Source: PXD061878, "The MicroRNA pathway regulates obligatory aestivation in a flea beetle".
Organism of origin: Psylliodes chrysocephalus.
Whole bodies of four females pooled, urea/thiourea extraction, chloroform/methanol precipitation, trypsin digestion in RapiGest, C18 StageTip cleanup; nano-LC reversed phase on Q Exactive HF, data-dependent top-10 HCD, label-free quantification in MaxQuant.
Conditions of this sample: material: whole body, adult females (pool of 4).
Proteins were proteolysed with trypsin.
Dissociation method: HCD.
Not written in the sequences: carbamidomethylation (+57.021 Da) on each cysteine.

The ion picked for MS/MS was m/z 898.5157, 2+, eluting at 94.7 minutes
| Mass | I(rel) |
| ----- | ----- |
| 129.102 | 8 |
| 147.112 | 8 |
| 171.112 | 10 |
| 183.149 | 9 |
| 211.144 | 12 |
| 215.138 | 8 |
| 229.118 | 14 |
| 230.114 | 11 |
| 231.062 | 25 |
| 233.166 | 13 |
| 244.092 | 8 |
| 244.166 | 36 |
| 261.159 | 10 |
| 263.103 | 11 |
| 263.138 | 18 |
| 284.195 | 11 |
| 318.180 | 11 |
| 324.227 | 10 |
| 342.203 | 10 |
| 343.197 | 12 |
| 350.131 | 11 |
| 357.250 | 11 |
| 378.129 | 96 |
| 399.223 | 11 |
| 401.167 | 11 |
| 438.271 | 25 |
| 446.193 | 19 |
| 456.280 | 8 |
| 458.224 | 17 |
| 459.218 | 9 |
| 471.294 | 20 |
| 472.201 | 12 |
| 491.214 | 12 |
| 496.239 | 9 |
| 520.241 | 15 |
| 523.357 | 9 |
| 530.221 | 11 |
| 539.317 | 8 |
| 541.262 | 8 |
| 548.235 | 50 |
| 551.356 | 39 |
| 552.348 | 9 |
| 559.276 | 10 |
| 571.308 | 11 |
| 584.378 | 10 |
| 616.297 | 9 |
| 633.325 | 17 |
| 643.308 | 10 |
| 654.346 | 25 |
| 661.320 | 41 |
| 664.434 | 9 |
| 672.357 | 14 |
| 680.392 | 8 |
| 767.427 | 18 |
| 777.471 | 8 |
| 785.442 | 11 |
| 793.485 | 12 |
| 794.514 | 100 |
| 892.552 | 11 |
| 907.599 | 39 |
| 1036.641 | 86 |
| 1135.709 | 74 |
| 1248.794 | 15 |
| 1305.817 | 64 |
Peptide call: DDFLGLVELPLLNLPK 99%
Modified residues: none | Molecular formula: C85H138N18O24 | Protein match: E3 ubiquitin-protein ligase (PSYICH_LOCUS8193, A0A9P0CWT4) | Species: Psylliodes chrysocephalus | Measured neutral mass: 1795.017 Da | Order not shown by the fragments: P10-L11
Peak assignments: 129.10: y1-18 | 147.11: y1 | 171.11: int(LG) | 183.15: int(LP-28) | 211.14: int(LP) | 229.12: int(VE) | 231.06: b2 | 233.17: int(FL-28) | 244.17: y2 | 261.16: int(FL) | 263.10: int(DF) | 284.20: int(LGL) | 318.18: int(FLG) | 324.23: int(LPL) | 342.20: int(LVE) | 350.13: a3 | 357.25: y3 | 378.13: b3 | 399.22: int(GLVE) | 438.27: int(PLLN) | 471.29: y4 | 491.21: b4 | 520.24: a5 | 530.22: b5-18 | 548.24: b5 | 551.36: int(PLLNL) | 584.38: y5 | 633.33: a6 | 643.31: b6-18 | 661.32: b6 | 794.51: y7 | 907.60: y8 | 1036.64: y9 | 1135.71: y10 | 1248.79: y11 | 1305.82: y12